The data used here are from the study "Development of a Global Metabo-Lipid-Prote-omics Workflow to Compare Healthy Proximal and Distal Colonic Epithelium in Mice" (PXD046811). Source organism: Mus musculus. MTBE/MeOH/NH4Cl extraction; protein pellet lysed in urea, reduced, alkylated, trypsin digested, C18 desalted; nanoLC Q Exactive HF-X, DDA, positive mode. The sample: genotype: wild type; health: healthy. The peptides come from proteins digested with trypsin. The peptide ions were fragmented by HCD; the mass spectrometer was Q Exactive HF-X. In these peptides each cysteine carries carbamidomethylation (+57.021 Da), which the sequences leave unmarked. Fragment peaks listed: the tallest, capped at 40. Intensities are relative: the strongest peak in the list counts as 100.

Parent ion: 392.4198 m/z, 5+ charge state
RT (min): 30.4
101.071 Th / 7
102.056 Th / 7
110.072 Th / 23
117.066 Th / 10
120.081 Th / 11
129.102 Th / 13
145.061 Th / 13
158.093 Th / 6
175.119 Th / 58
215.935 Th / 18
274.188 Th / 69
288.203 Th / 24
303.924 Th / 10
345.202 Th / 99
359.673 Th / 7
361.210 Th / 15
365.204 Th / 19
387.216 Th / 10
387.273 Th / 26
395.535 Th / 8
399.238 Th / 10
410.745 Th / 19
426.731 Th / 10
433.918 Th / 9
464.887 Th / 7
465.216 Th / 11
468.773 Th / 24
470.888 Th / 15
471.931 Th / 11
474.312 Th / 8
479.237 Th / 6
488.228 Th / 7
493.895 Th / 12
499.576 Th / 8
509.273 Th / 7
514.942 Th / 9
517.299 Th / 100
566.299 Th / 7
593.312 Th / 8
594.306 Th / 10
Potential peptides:
- RAEVHKVPRPENEQLR | 0.99
Mods: none
Molecular formula: C83H140N30O25
Calculated mass: 1957.0606 Da
Precursor mass error: +1.0 ppm
Matched intensity: 28%
Bond coverage: 8 of 15
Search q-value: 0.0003
Protein match: Protein LSM14 homolog A (Lsm14a, Q8K2F8)
Protein positions: 238-253
Order not shown by the fragments: R1-H5, P8-E11
Peak assignments:
101.071 imm(Q)
102.056 imm(E)
110.072 imm(H)
158.093 y1-NH3
175.119 y1
288.203 y2
361.210 b6²⁺
399.238 y3-NH3
410.745 b7²⁺
433.918 b11³⁺
471.931 b12³⁺
514.942 b13³⁺
593.312 b5